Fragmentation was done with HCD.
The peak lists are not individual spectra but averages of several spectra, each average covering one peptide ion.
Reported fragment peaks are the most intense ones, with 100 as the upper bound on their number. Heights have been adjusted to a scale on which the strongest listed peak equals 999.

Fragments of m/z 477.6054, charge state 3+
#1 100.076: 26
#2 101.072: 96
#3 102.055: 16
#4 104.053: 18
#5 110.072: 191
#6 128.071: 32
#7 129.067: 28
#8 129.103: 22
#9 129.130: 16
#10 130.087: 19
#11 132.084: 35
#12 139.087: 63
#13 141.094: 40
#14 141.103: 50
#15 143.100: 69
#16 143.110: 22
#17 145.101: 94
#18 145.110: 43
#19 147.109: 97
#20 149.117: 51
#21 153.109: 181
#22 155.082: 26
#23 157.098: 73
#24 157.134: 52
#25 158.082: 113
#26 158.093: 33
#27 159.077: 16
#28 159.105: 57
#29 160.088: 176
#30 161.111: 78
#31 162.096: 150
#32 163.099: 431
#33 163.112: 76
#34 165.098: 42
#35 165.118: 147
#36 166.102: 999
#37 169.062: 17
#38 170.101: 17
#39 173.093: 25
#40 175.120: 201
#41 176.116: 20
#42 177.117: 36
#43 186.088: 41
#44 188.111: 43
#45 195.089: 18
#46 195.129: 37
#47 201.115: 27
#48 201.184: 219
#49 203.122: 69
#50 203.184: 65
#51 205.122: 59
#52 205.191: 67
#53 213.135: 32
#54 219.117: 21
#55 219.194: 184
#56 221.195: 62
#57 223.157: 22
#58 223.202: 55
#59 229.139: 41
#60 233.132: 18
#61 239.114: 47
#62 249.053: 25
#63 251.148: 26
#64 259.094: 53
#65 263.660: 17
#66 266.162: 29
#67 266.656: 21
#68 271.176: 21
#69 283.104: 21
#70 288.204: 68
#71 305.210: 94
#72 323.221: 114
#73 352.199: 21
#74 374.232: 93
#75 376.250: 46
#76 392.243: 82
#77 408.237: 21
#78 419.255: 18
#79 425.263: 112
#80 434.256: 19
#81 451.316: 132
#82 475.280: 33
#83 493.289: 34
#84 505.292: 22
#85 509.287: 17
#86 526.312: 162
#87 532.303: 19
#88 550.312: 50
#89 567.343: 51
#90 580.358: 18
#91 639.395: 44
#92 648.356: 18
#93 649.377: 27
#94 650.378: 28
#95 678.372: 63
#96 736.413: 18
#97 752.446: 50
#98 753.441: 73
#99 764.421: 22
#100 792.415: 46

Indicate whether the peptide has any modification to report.
Yes, the peptide is modified: an iTRAQ 8-plex tag on the N-terminus.

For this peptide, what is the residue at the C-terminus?
Arginine (R).

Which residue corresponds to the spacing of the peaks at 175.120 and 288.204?
gap=113.084; residue=leucine or isoleucine (L/I); residue mass=113.084

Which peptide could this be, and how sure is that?
(+304.21)-STGQNLTHLR, 99%

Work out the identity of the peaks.
175.120: y1 +R, 288.204: y2 +L, 425.263: y3 +H, 213.135: y3 2+, 526.312: y4 +T, 263.660: y4 2+, 639.395: y5 +L, 753.441: y6 +N, 392.243: b1 +(+304.21)-S, 493.289: b2 +T, 550.312: b3 +G, 678.372: b4 +Q, 792.415: b5 +N, 158.093: y1-NH3, 271.176: y2-NH3, 408.237: y3-NH3, 509.287: y4-NH3, 736.413: y6-NH3, 475.280: b2-H2O, 532.303: b3-H2O, 650.378: a4, 764.421: a5, 101.072: immonium Q, 110.072: immonium H, 305.210: cleaved tag